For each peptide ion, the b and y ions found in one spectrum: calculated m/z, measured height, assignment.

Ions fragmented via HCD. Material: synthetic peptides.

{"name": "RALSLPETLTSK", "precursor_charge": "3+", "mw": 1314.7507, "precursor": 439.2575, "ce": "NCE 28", "peak_mz": [147.11,234.14,335.19,341.23,388.21,428.26,448.28,541.35,549.32,678.37,767.44,775.42], "intensity": [6.0,5.0,10.0,4.0,100.0,67.0,6.0,83.0,29.0,24.0,4.0,51.0], "assignment": ["y1","y2","y3","b3","y7++","b4","y4","b5","y5","y6","b7","y7"]}

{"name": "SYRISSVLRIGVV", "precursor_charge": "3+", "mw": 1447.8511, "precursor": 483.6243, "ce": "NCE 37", "peak_mz": [118.09,204.11,217.15,251.10,387.26,407.20,520.29,531.81,543.36,588.35,599.89,607.32,616.86,656.45,681.42,694.35,755.51,793.42,842.55,906.50,929.58,1232.71], "intensity": [58.0,2.0,5.0,8.0,2.0,24.0,7.0,59.0,24.0,8.0,10.0,10.0,100.0,83.0,4.0,36.0,12.0,16.0,9.0,6.0,3.0,4.0], "assignment": ["y1","b3++","y2","b2","y4","b3","b4","b9++","y5","b10++","y11++","b5","b11++","y6","y12++","b6","y7","b7","y8","b8","y9","b11"]}

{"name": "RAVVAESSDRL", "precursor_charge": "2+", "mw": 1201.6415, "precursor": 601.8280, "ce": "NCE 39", "peak_mz": [132.10,228.15,288.20,327.21,403.23,426.28,490.26,497.32,536.28,577.29,626.36,706.34,713.39,777.37,800.43,876.44,915.45,975.51,1046.55], "intensity": [8.8,5.9,100.0,11.8,2.9,23.5,2.9,23.5,47.1,35.3,61.8,8.8,17.7,29.4,14.7,23.5,76.5,20.6,26.5], "assignment": ["y1","b2","y2","b3","y3","b4","y4","b5","b10++","y5","b6","y6","b7","y7","b8","y8","b9","y9","y10"]}

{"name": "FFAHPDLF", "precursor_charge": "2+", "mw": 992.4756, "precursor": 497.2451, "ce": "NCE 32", "peak_mz": [166.09,279.17,295.14,358.16,491.25,503.24,628.31,699.35,715.32,828.40,846.41], "intensity": [100.0,17.0,18.0,19.0,63.0,40.0,7.0,23.0,60.0,23.0,21.0], "assignment": ["y1","y2","b2","b6++","y4","b4","y5","y6","b6","b7","y7"]}

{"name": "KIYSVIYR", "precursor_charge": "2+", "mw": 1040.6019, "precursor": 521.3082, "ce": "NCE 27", "peak_mz": [175.12,242.19,338.18,405.25,451.27,550.33,591.35,637.37,800.43,913.51], "intensity": [6.5,19.5,3.9,5.2,9.1,7.8,2.6,23.4,100.0,39.0], "assignment": ["y1","b2","y2","b3","y3","y4","b5","y5","y6","y7"]}

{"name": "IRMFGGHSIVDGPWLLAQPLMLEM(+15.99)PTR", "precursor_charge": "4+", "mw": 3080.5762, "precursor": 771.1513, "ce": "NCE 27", "peak_mz": [175.12,201.12,373.22,381.69,400.21,443.72,447.21,456.57,500.26,518.59,520.25,549.80,552.28,556.29,593.98,607.31,616.31,617.66,635.82,649.30,660.35,684.35,692.70,708.37,762.38,777.39,799.40,826.43,833.93,886.44,890.47,893.42,925.99,934.99,990.02,999.52,1006.51,1095.09,1098.59,1103.56,1160.61,1213.61,1231.62,1270.64,1302.65], "intensity": [4.1,3.1,12.4,2.1,1.0,2.1,2.1,3.1,3.1,14.4,9.3,3.1,51.6,19.6,9.3,12.4,2.1,6.2,18.6,17.5,2.1,11.3,2.1,2.1,20.6,95.9,2.1,1.0,100.0,1.0,26.8,22.7,19.6,3.1,26.8,4.1,8.2,3.1,3.1,75.2,2.1,8.2,10.3,2.1,4.1], "assignment": ["y1","b3++","y3","y6++","b7++","b8++","y7++","b13+++","b9++","b14+++","y4","b10++","y9++","b15+++","b16+++","b11++","y10++","b17+++","b12++","y5","b18+++","b13++","b19+++","y12++","y6","b14++","b7","y22+++","b15++","b8","b16++","y7","b17++","y16++","b18++","b9","y8","b20++","b10","y9","b21++","b11","y10","b12","y11"]}

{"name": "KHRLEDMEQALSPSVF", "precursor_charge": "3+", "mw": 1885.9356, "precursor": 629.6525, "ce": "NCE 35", "peak_mz": [166.09,265.15,422.26,449.24,455.73,520.25,536.27,584.28,619.80,664.39,676.34,719.86,768.39,779.42,811.90,861.44,910.46,1039.50,1167.56,1238.59,1351.68], "intensity": [100.0,12.0,2.0,7.0,2.0,10.0,2.0,33.0,78.0,2.0,50.0,54.0,4.0,9.0,9.0,3.0,2.0,4.0,3.0,4.0,3.0], "assignment": ["y1","y2","b3","y4","b7++","b8++","y5","b9++","b10++","b5","b11++","b12++","b13++","b6","b14++","b15++","b7","b8","b9","b10","b11"]}

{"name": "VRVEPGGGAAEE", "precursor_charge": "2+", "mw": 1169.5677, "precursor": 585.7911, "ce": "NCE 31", "peak_mz": [148.06,277.10,348.14,376.71,412.22,447.74,484.29,512.26,638.36,687.29,695.38,752.40,823.44,894.48,1023.52], "intensity": [50.0,15.0,8.0,20.0,34.0,25.0,54.0,17.0,5.0,27.0,6.0,49.0,96.0,100.0,47.0], "assignment": ["y1","y2","y3","b8++","b9++","b10++","b4","b11++","b6","y8","b7","b8","b9","b10","b11"]}

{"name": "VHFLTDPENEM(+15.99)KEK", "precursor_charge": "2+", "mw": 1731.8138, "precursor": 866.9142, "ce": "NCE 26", "peak_mz": [237.13,384.20,497.29,551.29,598.33,713.36,748.85,793.86,794.37,817.38,939.46,1020.47,1135.49,1182.54,1236.54,1349.63,1496.69], "intensity": [89.0,71.0,23.0,6.0,11.0,66.0,39.0,13.0,13.0,44.0,3.0,100.0,19.0,3.0,39.0,24.0,42.0], "assignment": ["b2","b3","b4","y4","b5","b6","y12++","b13++","y6","y13++","b8","y8","y9","b10","y10","y11","y12"]}

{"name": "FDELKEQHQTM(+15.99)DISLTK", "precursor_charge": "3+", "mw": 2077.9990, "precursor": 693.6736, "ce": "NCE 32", "peak_mz": [147.11,248.16,263.10,361.24,392.15,448.28,505.23,514.25,561.36,578.28,595.30,628.80,676.39,759.83,762.37,787.90,816.37,823.42,844.44,859.89,890.43,908.96,924.47,966.47,1027.48,1052.53], "intensity": [55.9,70.6,100.0,14.7,82.4,35.3,23.5,20.6,29.4,26.5,20.6,5.9,14.7,26.5,23.5,47.1,11.8,11.8,29.4,26.5,14.7,20.6,38.2,32.3,29.4,11.8], "assignment": ["y1","y2","b2","y3","b3","y4","b4","b8++","y5","b9++","y10++","b10++","y6","b12++","b6","y13++","b13++","y7","y14++","b14++","b7","y15++","y8","y16++","b8","y9"]}

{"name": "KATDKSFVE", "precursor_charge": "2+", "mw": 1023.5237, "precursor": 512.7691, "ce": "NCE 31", "peak_mz": [148.06,200.14,247.13,301.19,389.71,394.20,439.24,544.31,609.32,631.34,724.35,778.41,825.40,877.48,896.44], "intensity": [92.5,30.2,68.0,9.4,30.2,5.7,100.0,28.3,20.8,17.0,17.0,47.2,79.3,37.7,94.4], "assignment": ["y1","b2","y2","b3","b7++","y3","b8++","b5","y5","b6","y6","b7","y7","b8","y8"]}

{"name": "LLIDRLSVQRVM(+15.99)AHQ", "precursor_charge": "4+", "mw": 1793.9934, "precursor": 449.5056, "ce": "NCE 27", "peak_mz": [147.08,227.18,447.58,485.92,523.62,561.31], "intensity": [12.0,8.0,3.0,7.0,100.0,49.0], "assignment": ["y1","b2","y11+++","y12+++","y13+++","y14+++"]}